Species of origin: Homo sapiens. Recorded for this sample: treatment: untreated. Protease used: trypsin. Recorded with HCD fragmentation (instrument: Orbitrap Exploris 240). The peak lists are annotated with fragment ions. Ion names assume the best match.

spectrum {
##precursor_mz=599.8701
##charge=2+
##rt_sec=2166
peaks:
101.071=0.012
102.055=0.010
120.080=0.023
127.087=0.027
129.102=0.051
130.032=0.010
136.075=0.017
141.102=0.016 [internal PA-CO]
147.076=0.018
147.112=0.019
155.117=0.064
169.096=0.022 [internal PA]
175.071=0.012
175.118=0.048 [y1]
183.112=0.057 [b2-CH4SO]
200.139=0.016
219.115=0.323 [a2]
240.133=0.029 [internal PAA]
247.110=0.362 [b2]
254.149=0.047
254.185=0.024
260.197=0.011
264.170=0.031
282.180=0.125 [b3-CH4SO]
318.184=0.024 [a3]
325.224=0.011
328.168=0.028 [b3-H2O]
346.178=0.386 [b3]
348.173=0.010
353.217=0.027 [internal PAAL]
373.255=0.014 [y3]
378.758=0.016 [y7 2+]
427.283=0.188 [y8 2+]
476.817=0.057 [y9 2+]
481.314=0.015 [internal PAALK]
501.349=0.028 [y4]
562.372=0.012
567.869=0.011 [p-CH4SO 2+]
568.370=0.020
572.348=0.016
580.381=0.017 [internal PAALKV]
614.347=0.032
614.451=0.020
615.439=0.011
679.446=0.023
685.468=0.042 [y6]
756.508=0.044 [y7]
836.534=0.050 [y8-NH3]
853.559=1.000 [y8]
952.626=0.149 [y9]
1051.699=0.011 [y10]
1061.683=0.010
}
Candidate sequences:
1) M(+15.99)VVPAALKVVR | firm
PTMs: oxidation on M1
Elemental formula: C54H99N15O13S
Calculated mass: 1197.7267 Da
Precursor error: -0.9 ppm
Intensity explained: 85%
Bonds covered: 8 of 10
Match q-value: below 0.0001